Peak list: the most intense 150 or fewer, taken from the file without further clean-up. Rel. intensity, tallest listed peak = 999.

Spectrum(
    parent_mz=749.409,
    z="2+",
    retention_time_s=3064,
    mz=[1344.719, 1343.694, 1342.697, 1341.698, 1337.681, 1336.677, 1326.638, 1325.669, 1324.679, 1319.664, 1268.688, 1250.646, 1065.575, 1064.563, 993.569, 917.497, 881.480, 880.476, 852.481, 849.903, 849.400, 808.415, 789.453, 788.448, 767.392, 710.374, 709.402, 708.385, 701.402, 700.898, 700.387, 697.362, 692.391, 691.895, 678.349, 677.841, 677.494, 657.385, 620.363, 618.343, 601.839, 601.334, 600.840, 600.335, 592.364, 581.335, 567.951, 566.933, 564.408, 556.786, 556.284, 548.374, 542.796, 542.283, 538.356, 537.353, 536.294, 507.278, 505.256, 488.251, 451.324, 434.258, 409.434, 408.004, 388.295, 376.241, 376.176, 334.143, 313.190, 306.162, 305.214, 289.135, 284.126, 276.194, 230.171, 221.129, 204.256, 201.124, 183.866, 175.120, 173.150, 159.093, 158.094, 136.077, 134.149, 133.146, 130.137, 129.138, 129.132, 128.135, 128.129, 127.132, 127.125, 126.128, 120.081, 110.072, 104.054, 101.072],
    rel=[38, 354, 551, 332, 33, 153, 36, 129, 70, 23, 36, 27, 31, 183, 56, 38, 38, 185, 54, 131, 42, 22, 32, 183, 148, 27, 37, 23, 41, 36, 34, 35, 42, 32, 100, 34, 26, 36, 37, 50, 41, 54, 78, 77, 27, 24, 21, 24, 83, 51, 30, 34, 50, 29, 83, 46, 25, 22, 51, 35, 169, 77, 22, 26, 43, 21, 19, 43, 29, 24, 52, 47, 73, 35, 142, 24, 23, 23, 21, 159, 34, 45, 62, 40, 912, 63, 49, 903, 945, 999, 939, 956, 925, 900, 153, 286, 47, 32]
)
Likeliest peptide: [TMTpro]-EFEGLLAQMR
Conf.: 0.99
Lower-ranked matches: none
Mods: a TMTpro tag on the N-terminus
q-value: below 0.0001
Species: Mus musculus
Neutral mass: 1496.803 Da
What each peak is:
101.072 → imm. Q
104.054 → imm. M
120.081 → imm. F
126.128 → tag reporter
127.125 → tag reporter
127.132 → tag reporter
128.129 → tag reporter
128.135 → tag reporter
129.132 → tag reporter
129.138 → tag reporter
130.137 → tag reporter
133.146 → tag reporter
134.149 → tag reporter
158.094 → y1-NH3
175.120 → y1
289.135 → y2-NH3
305.214 → tag ion
306.162 → y2
313.190 → int(LAQ)
334.143 → int(FEG)
434.258 → b1
505.256 → y4
581.335 → b2
618.343 → y5
710.374 → b3
767.392 → b4
788.448 → y7
789.453 → y7 M+1
852.481 → a5
880.476 → b5
881.480 → b5 M+1
917.497 → y8
993.569 → b6
1064.563 → y9
1065.575 → y9 M+1

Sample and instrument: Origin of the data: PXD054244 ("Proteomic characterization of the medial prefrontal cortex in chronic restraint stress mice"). Organism: Mus musculus. Chronic restraint stress was used to model depression in mice, and proteins of the medial prefrontal cortex were compared between stressed and control mice by TMT-labelled quantitative proteomics. Differential proteins were analysed for functional enrichment, pointing to synaptic function, autophagy and Wnt2b/beta-catenin signalling. Recorded for this sample: material: medial prefrontal cortex. The digesting enzyme was trypsin. Acquisition was done on Orbitrap Fusion Lumos.